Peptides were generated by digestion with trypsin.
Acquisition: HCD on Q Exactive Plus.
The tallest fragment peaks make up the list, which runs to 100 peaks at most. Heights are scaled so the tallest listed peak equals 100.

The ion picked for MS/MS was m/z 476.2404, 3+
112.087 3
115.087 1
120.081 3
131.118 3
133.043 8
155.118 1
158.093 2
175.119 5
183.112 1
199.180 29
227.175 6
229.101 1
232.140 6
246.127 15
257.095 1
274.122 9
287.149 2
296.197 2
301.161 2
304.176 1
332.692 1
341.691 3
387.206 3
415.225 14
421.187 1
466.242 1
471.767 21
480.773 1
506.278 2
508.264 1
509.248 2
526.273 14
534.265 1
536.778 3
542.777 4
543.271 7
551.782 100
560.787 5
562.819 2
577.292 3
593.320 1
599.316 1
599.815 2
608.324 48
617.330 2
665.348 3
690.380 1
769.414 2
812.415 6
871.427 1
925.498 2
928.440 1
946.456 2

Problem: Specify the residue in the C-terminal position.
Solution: The residue is arginine (R).

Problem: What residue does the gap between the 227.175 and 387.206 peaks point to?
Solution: It works out to 160.031, which fits cysteine (C) with carbamidomethylation (residue mass 160.031).

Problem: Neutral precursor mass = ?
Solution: The neutral mass is 1425.699 Da, from (m/z − 1.00728) × 3.

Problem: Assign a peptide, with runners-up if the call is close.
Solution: ILC(cam)LFRPQS(ph)GR, 99%

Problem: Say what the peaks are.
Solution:
- 551.782: y(9)-98^2+
- 608.324: y(10)-98^2+
- 199.180: a(2)
- 471.767: y(8)-98^2+
- 246.127: int. LC(cam)-28
- 526.273: y(5)-98
- 415.225: y(7)-98^2+
- 274.122: int. LC(cam)
- 133.043: imm C(cam)
- 227.175: b(2)
- 232.140: y(2)
- 175.119: y(1)
- 577.292: int. C(cam)LFR
- 120.081: imm F
- 112.087: imm R-17
- 387.206: b(3)
- 341.691: y(6)-98^2+
- 506.278: b(8)-17^2+
- 301.161: y(3)-98
- 158.093: y(1)-17
- 421.187: int. C(cam)LF
- 304.176: int. FR

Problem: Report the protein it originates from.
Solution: 5-hydroxymethyl-dUMP N-hydrolase (DNPH1, O43598), residues 115 to 125.